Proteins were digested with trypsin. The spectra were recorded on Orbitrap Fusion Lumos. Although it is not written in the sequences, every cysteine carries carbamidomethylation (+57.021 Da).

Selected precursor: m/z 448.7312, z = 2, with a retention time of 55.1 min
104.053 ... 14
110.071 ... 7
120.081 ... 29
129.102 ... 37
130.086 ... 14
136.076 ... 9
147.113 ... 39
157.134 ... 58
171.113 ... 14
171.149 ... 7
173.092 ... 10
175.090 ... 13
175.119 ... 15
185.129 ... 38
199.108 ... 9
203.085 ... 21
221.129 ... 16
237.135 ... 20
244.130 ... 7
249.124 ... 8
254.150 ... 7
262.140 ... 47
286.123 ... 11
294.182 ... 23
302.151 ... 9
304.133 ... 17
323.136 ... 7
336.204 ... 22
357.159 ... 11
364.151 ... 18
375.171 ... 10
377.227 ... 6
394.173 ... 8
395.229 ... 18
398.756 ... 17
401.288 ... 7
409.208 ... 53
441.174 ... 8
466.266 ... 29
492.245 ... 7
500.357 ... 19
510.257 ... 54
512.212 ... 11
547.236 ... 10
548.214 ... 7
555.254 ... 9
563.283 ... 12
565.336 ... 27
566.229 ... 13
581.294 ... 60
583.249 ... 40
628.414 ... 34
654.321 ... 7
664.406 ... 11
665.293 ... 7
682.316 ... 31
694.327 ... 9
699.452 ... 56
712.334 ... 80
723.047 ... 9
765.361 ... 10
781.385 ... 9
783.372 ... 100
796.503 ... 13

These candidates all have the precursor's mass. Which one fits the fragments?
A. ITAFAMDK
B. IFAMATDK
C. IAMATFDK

Choice C (IAMATFDK). Count the b and y ions that match: 4 for A, 3 for B and 8 for C.

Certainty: almost certain, 99%
Assignments:
783.372  y7
712.334  y6
581.294  y5
157.134  a2
510.257  y4
409.208  y3
262.140  y2
147.113  y1
185.129  b2
129.102  y1-H2O
120.081  imm(F)
203.085  int(AM)
364.151  int(TFD)
304.133  int(MAT)
221.129  int(TF-CO)
130.086  y1-NH3
104.053  imm(M)
175.090  int(AM-CO)
563.283  y5-H2O
286.123  int(MAT-H2O)
375.171  int(AMAT)
765.361  y7-H2O
173.092  int(AT)
694.327  y6-H2O
249.124  int(TF)
492.245  y4-H2O
244.130  y2-H2O
Likely also present: TPAQVLLR [z=2] - y1 175.119, b2 199.108, y3 401.288, y4 500.357, y5 628.414, y6 699.452, y7 796.503